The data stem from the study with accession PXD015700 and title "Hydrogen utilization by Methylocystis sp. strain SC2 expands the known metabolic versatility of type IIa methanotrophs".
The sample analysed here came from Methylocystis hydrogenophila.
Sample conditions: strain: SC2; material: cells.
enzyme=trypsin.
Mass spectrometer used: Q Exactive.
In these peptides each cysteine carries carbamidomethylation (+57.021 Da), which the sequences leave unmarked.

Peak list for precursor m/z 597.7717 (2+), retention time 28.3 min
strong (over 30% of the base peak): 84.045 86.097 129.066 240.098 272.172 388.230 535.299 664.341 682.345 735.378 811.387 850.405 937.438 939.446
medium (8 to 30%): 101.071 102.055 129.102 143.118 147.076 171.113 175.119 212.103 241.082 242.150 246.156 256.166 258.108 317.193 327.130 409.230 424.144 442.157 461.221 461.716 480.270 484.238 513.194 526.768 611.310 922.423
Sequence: EQSDAEFAAAR
How sure: high, 99%
Mods: none; Mass error: -2.0 ppm; Share of listed intensity explained: 51%; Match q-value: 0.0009; Neutral mass: 1193.529 Da
Fragment ions:
937.438,y9+
240.098,b2-H2O+
535.299,y5+
735.378,y7+
664.341,y6+
388.230,y4+
84.045,immonium E-H2O
850.405,y8+
102.055,a1+
175.119,y1+
258.108,b2+
442.157,b4-H2O+
317.193,y3+
327.130,b3-H2O+
246.156,y2+
241.082,b2-NH3+
101.071,immonium Q
513.194,b5-H2O+